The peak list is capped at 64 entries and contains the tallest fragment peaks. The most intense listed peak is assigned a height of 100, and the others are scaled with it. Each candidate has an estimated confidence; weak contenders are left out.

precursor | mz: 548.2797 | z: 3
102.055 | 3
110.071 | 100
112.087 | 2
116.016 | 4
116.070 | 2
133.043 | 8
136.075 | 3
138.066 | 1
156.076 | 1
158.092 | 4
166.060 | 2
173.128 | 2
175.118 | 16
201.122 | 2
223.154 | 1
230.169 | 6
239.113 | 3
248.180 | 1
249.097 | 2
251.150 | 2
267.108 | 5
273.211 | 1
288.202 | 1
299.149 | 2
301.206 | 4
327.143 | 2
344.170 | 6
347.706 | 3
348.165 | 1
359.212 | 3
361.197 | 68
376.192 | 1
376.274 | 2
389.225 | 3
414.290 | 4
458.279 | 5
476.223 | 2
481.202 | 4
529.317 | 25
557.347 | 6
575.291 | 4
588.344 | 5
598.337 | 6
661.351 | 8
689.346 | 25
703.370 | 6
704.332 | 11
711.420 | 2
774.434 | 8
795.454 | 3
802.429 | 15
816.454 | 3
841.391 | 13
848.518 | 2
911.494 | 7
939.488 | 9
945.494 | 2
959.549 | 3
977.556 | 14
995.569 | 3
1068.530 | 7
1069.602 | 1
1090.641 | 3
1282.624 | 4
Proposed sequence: [+229.1629]-ALDC[+57.0215]LHEVDWR (99%)
Error: +2.2 ppm | Explained intensity: 79% | Cleavages seen: 10 of 10 | Source protein: Uncharacterized protein (NEMVEDRAFT_v1g217061, A7ST30) | Position in protein: 1672-1682 | Species: Nematostella vectensis | Stretches of unproven order: none
Peak labels: y1+ = 175.118 | y2+ = 361.197 | y3+ = 476.223 | y4+ = 575.291 | y5+ = 704.332 | y6+ = 841.391 | b1+ = 301.206 | b2+ = 414.290 | b3+ = 529.317 | b4+ = 689.346 | b5+ = 802.429 | b6+ = 939.488 | b7+ = 1068.530 | b9+ = 1282.624 | y1-NH3+ = 158.092 | y2-NH3+ = 344.170 | a1+ = 273.211 | a4+ = 661.351 | a5+ = 774.434 | a6+ = 911.494 | int LH-CO = 223.154 | int HE-CO = 239.113 | int HE-H2O = 249.097 | int LH = 251.150 | int HE = 267.108 | int HEVD = 481.202 | imm(E) = 102.055 | imm(H) = 110.071 | imm(R-NH3) = 112.087 | imm(C(cam)) = 133.043 | intact tag = 230.169

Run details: The sample was prepared from Nematostella vectensis. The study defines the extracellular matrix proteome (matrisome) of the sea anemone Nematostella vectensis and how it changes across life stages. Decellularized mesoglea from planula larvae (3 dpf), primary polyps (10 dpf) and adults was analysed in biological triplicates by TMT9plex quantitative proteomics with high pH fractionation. Conditions of this sample: material: decellularized mesoglea (extracellular matrix). enzyme=trypsin. These spectra were measured on Q Exactive.